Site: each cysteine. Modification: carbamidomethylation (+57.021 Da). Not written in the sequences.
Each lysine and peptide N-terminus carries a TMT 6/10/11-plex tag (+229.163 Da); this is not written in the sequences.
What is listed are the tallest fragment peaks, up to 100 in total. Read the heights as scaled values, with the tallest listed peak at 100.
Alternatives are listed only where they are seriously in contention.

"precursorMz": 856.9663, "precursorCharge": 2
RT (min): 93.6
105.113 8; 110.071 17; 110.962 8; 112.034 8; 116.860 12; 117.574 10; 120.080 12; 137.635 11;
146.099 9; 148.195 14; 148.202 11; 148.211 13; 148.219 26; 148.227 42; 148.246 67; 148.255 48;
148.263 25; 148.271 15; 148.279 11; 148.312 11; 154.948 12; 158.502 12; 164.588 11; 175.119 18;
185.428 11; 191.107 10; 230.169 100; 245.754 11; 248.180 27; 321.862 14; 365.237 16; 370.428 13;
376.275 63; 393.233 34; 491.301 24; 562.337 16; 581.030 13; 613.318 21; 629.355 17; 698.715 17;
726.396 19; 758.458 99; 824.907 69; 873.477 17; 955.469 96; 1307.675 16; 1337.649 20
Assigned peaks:
- 376.275: y1
- 491.301: y2
- 562.337: y3
- 758.458: y5
- 873.477: y6
- 393.233: b1
- 613.318: b3
- 726.396: b4
- 955.469: b6
- 1337.649: b10
- 365.237: a1
- 230.169: intact tag
Peptide call: YYGINDPVADK, confident, 99%
Modified residues: only the fixed ones; Chemical formula: C73[13C]8H123N15[15N]2O23; Theoretical neutral mass: 1711.9187 Da; Precursor error: -0.4 ppm; Explained intensity: 45%; Bonds covered: 8 of 10; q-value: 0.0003; Protein match: Pre-mRNA-splicing factor RBM22 (RBM22, A0ABI7YF49); Residues: 202-212; Stretches of unproven order: Y2-G3, P7-V8

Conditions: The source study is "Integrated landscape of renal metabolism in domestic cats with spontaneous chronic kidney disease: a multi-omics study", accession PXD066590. The sample is from Felis catus. Sample details: material: kidney cortex. The proteins underwent trypsin digestion. Acquisition instrument: Orbitrap Fusion Lumos.